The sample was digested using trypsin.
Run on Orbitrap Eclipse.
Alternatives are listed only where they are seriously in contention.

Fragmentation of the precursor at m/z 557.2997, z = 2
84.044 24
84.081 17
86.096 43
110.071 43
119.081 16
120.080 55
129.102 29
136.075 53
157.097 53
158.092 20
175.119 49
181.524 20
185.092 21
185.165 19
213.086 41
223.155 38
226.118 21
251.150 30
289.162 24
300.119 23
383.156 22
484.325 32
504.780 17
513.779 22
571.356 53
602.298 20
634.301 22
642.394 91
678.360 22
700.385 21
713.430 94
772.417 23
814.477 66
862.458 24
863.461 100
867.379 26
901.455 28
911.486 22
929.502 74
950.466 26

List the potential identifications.
SPDTAASPVLR
How sure: very high

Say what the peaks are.
Imm-L/I (86.10), a2 (157.10), y1-NH3 (158.09), y1 (175.12), b2 (185.09), int PD (213.09), b3 (300.12), b4-H2O (383.16), y4 (484.33), y10-H2O²⁺ (504.78), y10²⁺ (513.78), y5 (571.36), y6 (642.39), y7 (713.43), y8 (814.48), y9-H2O (911.49), y9 (929.50)

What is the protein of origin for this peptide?
Pyruvate phosphate dikinase, pep/pyruvate binding domain-containing protein (TGME49_290960, S8EX81), residues 144 to 154.

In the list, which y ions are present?
y1, y4, y5, y6, y7, y8, y9 and y10.